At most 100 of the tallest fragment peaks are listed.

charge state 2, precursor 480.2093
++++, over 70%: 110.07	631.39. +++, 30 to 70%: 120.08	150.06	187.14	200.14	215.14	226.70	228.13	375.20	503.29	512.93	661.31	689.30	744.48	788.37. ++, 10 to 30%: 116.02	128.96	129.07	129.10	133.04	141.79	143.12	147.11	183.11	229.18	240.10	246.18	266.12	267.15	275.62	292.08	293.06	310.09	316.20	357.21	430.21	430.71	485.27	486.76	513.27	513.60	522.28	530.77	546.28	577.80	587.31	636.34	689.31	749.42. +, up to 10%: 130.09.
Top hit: NLFFQC(+57.02)M, probability 0.65
Precursor neutral mass: 958.404 Da
Assignments: 150.06 y(1), 310.09 y(2), 228.13 b(2), 375.20 b(3), 522.28 b(4), 292.08 y(2)-H2O, 200.14 a(2), 120.08 immonium F, 133.04 immonium C(cam)

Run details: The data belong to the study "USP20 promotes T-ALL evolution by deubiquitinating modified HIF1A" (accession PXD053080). The sample is from Homo sapiens. Sample details: material: cell lysate immunoprecipitate; genotype: USP20-Flag overexpression; treatment: anti-Flag (USP20-Flag) pull-down. Proteolysis: trypsin. The instrument used was Orbitrap Exploris 480. Multiply charged fragments may be listed at their singly charged m/z, since the data were charge-deconvoluted.